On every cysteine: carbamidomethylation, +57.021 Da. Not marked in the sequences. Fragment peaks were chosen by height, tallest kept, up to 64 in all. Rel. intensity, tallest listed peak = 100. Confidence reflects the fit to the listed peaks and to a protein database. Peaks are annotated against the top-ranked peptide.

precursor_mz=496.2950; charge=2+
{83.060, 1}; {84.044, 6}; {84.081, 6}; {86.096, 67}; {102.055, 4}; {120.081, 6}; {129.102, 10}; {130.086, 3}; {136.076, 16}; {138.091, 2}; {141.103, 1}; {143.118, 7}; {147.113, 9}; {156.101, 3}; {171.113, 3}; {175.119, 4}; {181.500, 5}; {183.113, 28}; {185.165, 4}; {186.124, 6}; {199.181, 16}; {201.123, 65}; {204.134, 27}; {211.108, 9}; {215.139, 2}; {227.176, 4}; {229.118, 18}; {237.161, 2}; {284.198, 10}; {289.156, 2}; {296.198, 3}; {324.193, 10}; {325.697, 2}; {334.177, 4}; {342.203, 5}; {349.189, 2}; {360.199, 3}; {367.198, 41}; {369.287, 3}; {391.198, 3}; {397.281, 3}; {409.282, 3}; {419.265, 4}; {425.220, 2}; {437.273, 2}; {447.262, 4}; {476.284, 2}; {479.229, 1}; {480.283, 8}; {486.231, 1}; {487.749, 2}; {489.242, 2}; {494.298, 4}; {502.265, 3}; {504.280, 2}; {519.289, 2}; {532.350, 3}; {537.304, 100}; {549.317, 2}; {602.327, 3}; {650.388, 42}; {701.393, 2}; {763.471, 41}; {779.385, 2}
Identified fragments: 147.113 y1, 204.134 y2, 367.198 y3, 480.283 y4, 537.304 y5, 650.388 y6, 325.697 y6++, 763.471 y7, 229.118 b2, 342.203 b3, 129.102 y1-H2O, 130.086 y1-NH3, 186.124 y2-H2O, 349.189 y3-H2O, 211.108 b2-H2O, 324.193 b3-H2O, 437.273 b4-H2O, 494.298 b5-H2O, 102.055 a1, 201.123 a2, 199.181 int. LI-CO, 227.176 int. LI, 334.177 int. GLY, 391.198 int. GLYG, 397.281 int. LIGL, 447.262 int. IGLY, 84.044 imm. E-H2O, 84.081 imm. K-NH3, 86.096 imm. L/I, 136.076 imm. Y
Peptide: EVLIGLYGK (99%)
Modifications: none
Formula: C47H78N10O13
Matched intensity: 81%
Cleavages seen: 7 of 8
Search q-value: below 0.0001
Species: Pisum sativum
Another precursor seems to contribute: AVLGEGASVVLEGQR (3+, m/z 495.61): 171.113 b2, 175.119 y1, 284.198 b3, 360.199 y3, 489.242 y4, 602.327 y5, 701.393 y6

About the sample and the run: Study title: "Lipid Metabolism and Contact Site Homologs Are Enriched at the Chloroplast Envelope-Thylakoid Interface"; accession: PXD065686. Organism: Lathyrus oleraceus. Sample details: material: chloroplast membrane fraction; extract: sucrose gradient membrane fraction, in-gel tryptic digest. Digest: trypsin. What were the spectra measured on? Orbitrap Eclipse.